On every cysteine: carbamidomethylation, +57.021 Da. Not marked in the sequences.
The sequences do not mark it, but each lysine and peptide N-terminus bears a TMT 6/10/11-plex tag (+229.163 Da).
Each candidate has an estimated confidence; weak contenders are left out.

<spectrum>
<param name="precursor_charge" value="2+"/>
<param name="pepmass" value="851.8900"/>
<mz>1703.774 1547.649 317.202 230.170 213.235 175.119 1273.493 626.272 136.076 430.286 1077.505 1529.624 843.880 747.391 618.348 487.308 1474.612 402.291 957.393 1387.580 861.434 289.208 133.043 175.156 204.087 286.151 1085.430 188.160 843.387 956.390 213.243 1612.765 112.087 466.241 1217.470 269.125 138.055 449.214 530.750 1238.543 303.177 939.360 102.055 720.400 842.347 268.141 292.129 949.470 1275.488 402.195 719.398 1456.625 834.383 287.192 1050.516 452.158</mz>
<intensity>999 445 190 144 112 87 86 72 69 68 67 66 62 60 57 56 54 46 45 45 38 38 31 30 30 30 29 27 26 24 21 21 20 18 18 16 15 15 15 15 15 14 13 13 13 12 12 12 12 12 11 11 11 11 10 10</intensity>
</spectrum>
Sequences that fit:
  SIGMENSECYQR - firm, 99%
Mods: only the fixed ones; Formula: C66[13C]4H112N19[15N]O25S2; Calculated mass: 1701.7653 Da; Precursor mass error: +0.1 ppm; Backbone bonds with an ion: 10 of 11; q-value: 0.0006; Protein: Major facilitator superfamily domain-containing protein 4A (MFSD4A, Q8N468); Residues: 503-514; Organism: Homo sapiens; Neutral mass: 1701.765 Da
Peak assignments: {"b1": 317.202, "cleaved tag": 230.170, "y1": 175.119, "y10": 1273.493, "y4": 626.272, "immonium Y": 136.076, "b2": 430.286, "b8": 1077.505, "b5": 747.391, "b4": 618.348, "b3": 487.308, "a2": 402.291, "b6": 861.434, "a1": 289.208, "immonium C(cam)": 133.043, "y2-NH3": 286.151, "y8": 1085.430, "y7": 956.390, "immonium R-NH3": 112.087, "y3": 466.241, "y3-NH3": 449.214, "y2": 303.177, "y7-NH3": 939.360, "immonium E": 102.055, "y6": 842.347, "a5": 719.398, "internal CYQ": 452.158}

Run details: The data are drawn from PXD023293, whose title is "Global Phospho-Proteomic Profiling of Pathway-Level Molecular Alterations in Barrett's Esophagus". Origin (species): Homo sapiens. Recorded for this sample: material: esophageal biopsy; multiplexed: Barrett's esophagus, paired adjacent normal and non-Barrett's control biopsies. The digesting enzyme was trypsin. The mass spectrometer used for acquisition was Q Exactive HF-X. Note that fragments of known charge are reported as if singly charged.